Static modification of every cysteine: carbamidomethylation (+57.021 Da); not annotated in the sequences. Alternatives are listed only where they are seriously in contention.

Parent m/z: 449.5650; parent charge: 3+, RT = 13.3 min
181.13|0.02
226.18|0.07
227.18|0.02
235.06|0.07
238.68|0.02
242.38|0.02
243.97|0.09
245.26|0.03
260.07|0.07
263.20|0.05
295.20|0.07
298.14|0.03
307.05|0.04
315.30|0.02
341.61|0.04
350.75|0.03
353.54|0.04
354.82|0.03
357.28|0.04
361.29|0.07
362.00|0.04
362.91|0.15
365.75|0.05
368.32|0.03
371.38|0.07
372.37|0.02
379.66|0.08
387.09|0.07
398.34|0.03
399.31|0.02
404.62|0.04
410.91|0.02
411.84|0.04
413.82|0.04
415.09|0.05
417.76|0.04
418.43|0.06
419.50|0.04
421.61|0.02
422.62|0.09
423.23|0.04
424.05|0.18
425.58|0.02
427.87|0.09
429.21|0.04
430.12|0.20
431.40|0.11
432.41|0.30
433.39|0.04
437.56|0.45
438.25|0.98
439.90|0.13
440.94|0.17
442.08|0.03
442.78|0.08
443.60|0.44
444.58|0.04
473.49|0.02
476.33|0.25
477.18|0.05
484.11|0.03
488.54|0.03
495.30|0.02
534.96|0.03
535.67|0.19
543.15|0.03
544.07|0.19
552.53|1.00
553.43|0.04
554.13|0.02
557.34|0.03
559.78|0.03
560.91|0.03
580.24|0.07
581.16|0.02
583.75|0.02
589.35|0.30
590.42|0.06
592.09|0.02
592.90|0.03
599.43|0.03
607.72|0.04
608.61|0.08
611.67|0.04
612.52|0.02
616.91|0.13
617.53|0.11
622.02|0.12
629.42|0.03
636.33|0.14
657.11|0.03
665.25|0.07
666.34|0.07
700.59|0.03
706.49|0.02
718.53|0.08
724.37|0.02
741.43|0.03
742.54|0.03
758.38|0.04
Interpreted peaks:
361.29 → y3
476.33 → y4
589.35 → y5
718.53 → y6
424.05 → y7++
552.53 → y9++
616.91 → y10++
243.97 → b2
758.38 → b6
379.66 → b6++
443.60 → precursor-H2O+++
477.18 → y4 M+1
590.42 → y5 M+1
Match: NEKEQELN[Deamidated]TLK
Estimated probability: 0.99
PTMs: deamidation on N8; Elemental formula: C56H95N15O23; Theoretical neutral mass: 1345.6725 Da; Error: +0.5 ppm; Share of listed intensity explained: 31%; Cleavages seen: 7 of 10; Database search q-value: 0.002; Taxon: Mus musculus; Order not shown by the fragments: K3-E4, T9-K11

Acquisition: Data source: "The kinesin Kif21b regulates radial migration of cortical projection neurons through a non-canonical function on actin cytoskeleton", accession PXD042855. In terms of species, the sample is from Mus musculus. The study examines how the kinesin Kif21b controls radial migration of cortical projection neurons, including a role on the actin cytoskeleton. Kif21b was immunoprecipitated from embryonic day 18 mouse cortex, alongside control IgG, to identify interacting proteins by LC-MS/MS. Runs fall into two acquisition batches. The sample: material: brain cortex; time: embryonic day 18. Peptides were produced with trypsin as the protease. Data were collected with CID fragmentation on Orbitrap Exploris 480. Fragments were measured at unit resolution, so match them within 0.5 m/z.